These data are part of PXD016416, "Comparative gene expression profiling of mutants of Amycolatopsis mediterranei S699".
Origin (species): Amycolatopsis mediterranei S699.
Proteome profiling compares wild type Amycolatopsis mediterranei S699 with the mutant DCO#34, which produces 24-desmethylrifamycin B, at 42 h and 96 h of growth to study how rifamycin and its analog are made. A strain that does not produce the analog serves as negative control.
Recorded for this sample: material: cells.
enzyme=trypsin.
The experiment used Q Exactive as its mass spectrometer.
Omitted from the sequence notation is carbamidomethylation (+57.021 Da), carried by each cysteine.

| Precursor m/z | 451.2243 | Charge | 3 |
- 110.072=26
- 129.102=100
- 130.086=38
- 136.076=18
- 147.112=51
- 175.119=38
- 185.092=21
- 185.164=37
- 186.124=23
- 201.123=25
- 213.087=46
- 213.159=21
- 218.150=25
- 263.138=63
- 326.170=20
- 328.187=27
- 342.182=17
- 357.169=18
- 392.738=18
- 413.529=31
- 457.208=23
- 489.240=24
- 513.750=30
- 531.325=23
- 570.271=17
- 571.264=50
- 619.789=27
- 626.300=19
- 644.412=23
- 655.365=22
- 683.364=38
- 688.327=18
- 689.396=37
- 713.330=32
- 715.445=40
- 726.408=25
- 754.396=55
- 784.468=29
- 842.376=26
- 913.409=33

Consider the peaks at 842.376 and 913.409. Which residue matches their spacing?
The match is alanine (A): gap 71.033, residue mass 71.037.

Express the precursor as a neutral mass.
1350.651 Da = 3 × (m/z − 1.00728).

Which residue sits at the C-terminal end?
R (arginine).

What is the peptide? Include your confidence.
IPDLAESHENAR, probability 0.99

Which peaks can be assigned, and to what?
imm. H: 110.072
y1: 175.119
b3: 326.170
y6(2+): 357.169
y11(3+): 413.529
y8(2+): 457.208
y4: 489.240
y9(2+): 513.750
y10(2+): 571.264
y11(2+): 619.789
y5: 626.300
y6: 713.330
y7: 842.376
y8: 913.409